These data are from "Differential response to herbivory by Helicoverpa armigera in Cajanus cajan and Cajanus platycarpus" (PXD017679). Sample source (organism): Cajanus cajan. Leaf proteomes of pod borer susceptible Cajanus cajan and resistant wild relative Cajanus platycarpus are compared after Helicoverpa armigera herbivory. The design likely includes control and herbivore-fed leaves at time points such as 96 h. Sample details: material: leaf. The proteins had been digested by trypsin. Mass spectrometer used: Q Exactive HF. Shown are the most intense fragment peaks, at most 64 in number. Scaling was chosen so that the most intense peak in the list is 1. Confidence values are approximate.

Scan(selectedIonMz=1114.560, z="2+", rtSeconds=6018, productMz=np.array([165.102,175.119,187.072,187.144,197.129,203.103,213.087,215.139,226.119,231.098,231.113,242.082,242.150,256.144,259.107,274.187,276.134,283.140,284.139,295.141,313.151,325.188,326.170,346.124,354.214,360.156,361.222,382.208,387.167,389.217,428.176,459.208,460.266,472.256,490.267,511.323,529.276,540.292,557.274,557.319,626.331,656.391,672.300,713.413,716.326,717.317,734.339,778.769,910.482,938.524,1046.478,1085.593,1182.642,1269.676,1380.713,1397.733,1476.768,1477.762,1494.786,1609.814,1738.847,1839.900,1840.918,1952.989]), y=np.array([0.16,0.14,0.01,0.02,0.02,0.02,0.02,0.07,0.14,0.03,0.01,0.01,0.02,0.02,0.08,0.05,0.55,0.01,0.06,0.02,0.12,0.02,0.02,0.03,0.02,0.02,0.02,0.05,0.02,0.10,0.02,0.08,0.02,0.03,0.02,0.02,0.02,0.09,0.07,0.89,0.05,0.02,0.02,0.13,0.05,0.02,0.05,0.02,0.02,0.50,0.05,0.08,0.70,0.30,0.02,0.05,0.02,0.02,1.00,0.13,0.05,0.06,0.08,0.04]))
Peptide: FQLTEDPQSPFPQGVPWVR
Estimated probability: 99%
Modifications: none; Cleavages seen: 16 of 18; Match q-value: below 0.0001; Species: Cajanus cajan; Observed mass: 2227.105 Da
Ions assigned: y1 175.119 | internal-LT-CO 187.144 | internal-VP 197.129 | internal-TE-CO 203.103 | internal-DP 213.087 | internal-LT 215.139 | internal-PQ 226.119 | internal-TE 231.098 | internal-QL 242.150 | internal-PW-CO 256.144 | b2-NH3 259.107 | y2 274.187 | b2 276.134 | internal-PQG 283.140 | internal-PW 284.139 | internal-PQS-H2O 295.141 | internal-PQS 313.151 | internal-TED 346.124 | a3 361.222 | internal-PQGV 382.208 | b3 389.217 | internal-DPQS 428.176 | internal-LTED 459.208 | y3 460.266 | b4-H2O 472.256 | b4 490.267 | y4-NH3 540.292 | internal-PQSPF 557.274 | y4 557.319 | y11-H2O²⁺ 626.331 | y5 656.391 | y6 713.413 | b6-H2O 716.326 | b6 734.339 | y8 938.524 | b9 1046.478 | y9 1085.593 | y10 1182.642 | y11 1269.676 | y12-NH3 1380.713 | y12 1397.733 | y13-H2O 1476.768 | y13-NH3 1477.762 | y13 1494.786 | y14 1609.814 | y15 1738.847 | y16 1839.900 | y16 M+1 1840.918 | y17 1952.989